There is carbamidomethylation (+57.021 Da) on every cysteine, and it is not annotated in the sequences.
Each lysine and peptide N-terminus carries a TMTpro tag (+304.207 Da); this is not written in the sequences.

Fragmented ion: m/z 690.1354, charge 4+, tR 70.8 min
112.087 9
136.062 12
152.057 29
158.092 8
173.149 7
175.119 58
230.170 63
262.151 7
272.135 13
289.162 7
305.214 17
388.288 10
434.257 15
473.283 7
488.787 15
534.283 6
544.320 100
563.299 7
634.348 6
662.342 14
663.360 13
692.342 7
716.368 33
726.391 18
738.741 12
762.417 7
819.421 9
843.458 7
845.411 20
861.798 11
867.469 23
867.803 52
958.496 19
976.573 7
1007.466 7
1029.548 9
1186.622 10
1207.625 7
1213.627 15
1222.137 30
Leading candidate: EEEKNEKLEGDAALNR
ID confidence: 99%
Elemental formula: C99[13C]21H200N26[15N]6O40 | Calculated mass: 2756.5126 Da | Share of listed intensity explained: 47% | Organism: Homo sapiens | Precursor neutral mass: 2756.512 Da
Labelled peaks:
| m/z | ion |
|---|---|
| 112.087 | Imm-R-NH3 |
| 158.092 | y1-NH3 |
| 175.119 | y1 |
| 272.135 | y2-NH3 |
| 289.162 | y2 |
| 305.214 | tag ion |
| 434.257 | b1 |
| 473.283 | y4 |
| 544.320 | y5 |
| 563.299 | b2 |
| 692.342 | b3 |
| 716.368 | y7 |
| 738.741 | b11+++ |
| 762.417 | b12+++ |
| 845.411 | y8 |
| 958.496 | y9 |

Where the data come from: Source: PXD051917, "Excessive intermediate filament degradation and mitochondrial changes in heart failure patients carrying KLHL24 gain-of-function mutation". Sample organism: Homo sapiens. The proteins underwent trypsin digestion. Spectra were recorded on Orbitrap Exploris 480 using HCD fragmentation.